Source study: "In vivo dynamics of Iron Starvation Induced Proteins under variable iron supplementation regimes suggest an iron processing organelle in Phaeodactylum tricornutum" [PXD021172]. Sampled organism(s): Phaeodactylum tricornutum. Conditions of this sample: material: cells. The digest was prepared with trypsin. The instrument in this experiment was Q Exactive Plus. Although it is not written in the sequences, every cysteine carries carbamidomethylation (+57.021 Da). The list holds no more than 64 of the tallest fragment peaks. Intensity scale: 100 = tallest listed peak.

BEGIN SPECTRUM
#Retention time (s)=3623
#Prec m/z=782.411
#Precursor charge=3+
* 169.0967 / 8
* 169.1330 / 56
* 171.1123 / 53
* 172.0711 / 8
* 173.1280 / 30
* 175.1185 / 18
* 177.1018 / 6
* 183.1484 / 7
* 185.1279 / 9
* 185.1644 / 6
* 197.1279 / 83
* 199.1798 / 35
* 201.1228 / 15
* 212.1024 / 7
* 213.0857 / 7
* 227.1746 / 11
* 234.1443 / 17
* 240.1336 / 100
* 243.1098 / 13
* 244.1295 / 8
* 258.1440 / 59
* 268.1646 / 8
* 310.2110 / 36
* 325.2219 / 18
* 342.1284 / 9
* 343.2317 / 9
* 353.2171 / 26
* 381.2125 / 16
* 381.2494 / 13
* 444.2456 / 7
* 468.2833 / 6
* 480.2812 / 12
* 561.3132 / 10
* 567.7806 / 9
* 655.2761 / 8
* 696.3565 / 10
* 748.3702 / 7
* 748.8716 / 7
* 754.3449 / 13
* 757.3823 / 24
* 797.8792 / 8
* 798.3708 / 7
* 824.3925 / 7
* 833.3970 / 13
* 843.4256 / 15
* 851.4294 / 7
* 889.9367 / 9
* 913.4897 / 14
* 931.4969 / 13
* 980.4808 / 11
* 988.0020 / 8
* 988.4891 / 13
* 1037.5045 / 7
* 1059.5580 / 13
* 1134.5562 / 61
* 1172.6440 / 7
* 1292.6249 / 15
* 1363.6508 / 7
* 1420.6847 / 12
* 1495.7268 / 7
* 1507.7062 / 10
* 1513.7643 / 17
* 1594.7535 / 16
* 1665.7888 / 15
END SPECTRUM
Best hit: AVSIPVIASSGAGTPGHFTDVFSK
Probability correct: 0.99
PTMs: none; Explained intensity: 68%; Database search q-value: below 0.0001; Protein match: Imidazole glycerol-phosphate synthase (PTTT1_LOCUS51730, A0A8J9X793); Protein positions: 135-158; Taxon: Phaeodactylum tricornutum; Observed mass: 2344.211 Da
Explained peaks: {"169.1330": "int. PV-CO", "171.1123": "b2", "173.1280": "int. SI-CO", "185.1279": "int. IA", "197.1279": "int. PV", "201.1228": "int. SI", "234.1443": "y2", "240.1336": "b3-H2O", "258.1440": "b3", "310.2110": "int. IPV", "353.2171": "b4-H2O", "381.2125": "y3", "381.2494": "int. PVIA", "468.2833": "b5", "480.2812": "y4", "567.7806": "y10++", "696.3565": "y6", "797.8792": "y16++", "824.3925": "y17-H2O++", "833.3970": "y17++", "843.4256": "y7", "889.9367": "y18++", "980.4808": "y8", "988.0020": "y20++", "1037.5045": "y9", "1134.5562": "y10", "1292.6249": "y12", "1363.6508": "y13", "1420.6847": "y14", "1507.7062": "y15", "1594.7535": "y16", "1665.7888": "y17"}